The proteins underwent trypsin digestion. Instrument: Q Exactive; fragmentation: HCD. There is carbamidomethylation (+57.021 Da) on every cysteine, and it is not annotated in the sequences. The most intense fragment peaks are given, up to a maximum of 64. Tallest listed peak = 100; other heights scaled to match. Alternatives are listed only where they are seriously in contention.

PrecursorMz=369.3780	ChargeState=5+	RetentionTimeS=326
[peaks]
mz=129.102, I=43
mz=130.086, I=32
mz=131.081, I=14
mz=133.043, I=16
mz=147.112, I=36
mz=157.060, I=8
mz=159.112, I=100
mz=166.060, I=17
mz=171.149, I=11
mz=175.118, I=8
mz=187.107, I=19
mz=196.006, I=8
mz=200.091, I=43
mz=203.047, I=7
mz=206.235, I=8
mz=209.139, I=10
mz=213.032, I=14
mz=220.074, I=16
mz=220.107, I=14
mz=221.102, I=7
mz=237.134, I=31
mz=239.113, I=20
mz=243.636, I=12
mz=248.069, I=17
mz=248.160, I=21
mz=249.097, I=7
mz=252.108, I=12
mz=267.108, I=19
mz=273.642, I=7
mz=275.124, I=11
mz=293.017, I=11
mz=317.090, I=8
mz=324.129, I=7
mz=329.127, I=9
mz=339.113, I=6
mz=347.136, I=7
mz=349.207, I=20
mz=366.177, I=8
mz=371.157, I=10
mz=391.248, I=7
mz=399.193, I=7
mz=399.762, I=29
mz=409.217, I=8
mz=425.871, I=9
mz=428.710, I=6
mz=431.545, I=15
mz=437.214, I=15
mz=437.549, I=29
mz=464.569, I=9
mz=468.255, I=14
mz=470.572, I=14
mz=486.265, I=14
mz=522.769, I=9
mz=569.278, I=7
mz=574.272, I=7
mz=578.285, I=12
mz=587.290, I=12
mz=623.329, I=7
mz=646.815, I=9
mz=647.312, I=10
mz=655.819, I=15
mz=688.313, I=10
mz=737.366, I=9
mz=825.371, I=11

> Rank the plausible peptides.
  SCSVVHEGLHNHHTTK 0.99

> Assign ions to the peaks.
* 129.102 = y1-H2O
* 130.086 = y1-NH3
* 133.043 = Imm-C(cam)
* 147.112 = y1
* 220.074 = a2
* 243.636 = y4 2+
* 248.069 = b2
* 248.160 = y2
* 317.090 = b3-H2O
* 324.129 = int. HEG
* 329.127 = int. CSV-H2O
* 347.136 = int. CSV
* 349.207 = y3
* 366.177 = int. VHE
* 428.710 = y7-H2O 2+
* 437.214 = int. HEGL
* 437.549 = y11 3+
* 468.255 = y4-H2O
* 470.572 = y12 3+
* 486.265 = y4
* 522.769 = y9 2+
* 578.285 = y10-H2O 2+
* 587.290 = y10 2+
* 623.329 = y5
* 646.815 = y11-H2O 2+
* 647.312 = y11-NH3 2+
* 655.819 = y11 2+
* 737.366 = y6

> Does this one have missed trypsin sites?
Zero.

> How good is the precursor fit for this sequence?
-3.0 ppm, based on a calculated m/z of 369.3791.

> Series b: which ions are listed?
b2.

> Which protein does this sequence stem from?
Immunoglobulin heavy constant gamma 2A (Ighg2a, P01865), residues 306 to 321 (not unique: other genes encoding it, 3).